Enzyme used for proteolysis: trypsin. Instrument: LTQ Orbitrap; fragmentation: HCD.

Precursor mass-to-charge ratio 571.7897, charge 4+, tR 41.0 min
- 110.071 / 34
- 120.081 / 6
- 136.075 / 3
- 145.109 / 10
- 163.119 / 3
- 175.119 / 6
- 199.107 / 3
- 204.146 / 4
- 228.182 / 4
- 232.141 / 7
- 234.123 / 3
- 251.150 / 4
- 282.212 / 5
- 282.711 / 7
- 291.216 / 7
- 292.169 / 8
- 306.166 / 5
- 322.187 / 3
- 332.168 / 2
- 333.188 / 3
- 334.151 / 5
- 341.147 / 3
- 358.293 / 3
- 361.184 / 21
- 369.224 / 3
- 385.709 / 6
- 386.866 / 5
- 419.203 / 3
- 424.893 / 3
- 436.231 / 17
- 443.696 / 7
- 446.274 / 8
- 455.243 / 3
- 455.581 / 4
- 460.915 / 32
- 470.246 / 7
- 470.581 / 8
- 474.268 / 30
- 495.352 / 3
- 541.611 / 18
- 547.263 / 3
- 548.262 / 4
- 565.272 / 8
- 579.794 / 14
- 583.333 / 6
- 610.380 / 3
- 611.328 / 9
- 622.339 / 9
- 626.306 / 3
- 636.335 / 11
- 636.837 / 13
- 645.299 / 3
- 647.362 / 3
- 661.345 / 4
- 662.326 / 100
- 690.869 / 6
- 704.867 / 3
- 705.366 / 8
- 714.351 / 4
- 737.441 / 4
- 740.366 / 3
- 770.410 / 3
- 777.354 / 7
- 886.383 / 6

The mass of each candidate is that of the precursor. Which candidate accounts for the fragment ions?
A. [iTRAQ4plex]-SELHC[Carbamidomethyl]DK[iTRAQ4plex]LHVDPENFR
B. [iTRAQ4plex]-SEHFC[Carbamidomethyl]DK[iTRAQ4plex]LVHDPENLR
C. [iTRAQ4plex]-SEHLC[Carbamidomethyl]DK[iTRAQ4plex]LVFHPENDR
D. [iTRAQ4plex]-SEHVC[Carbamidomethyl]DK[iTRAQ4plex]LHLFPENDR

Result: A, [iTRAQ4plex]-SELHC[Carbamidomethyl]DK[iTRAQ4plex]LHVDPENFR. b and y ions matched to peaks: 19 for A, 4 for B, 10 for C and 4 for D.

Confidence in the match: 0.99
What each peak is: 110.071 (imm. H), 120.081 (imm. F), 145.109 (whole tag), 175.119 (y1), 204.146 (a1), 232.141 (b1), 251.150 (internal LH), 306.166 (b4++), 322.187 (y2), 333.188 (a2), 341.147 (internal PEN), 361.184 (b2), 386.866 (b7+++), 419.203 (y3-NH3), 436.231 (y3), 443.696 (b6++), 446.274 (a3), 470.246 (b9+++), 470.581 (b9+++ iso1), 474.268 (b3), 541.611 (b11+++), 547.263 (y4-H2O), 548.262 (internal C[Carbamidomethyl]DK[iTRAQ4plex]), 565.272 (y4), 579.794 (b7++), 583.333 (a4), 611.328 (b4), 636.335 (b8++), 636.837 (b8++ iso1), 645.299 (y5-NH3), 661.345 (internal C[Carbamidomethyl]DK[iTRAQ4plex]L), 662.326 (y5), 704.867 (b9++), 777.354 (y6), 886.383 (b6)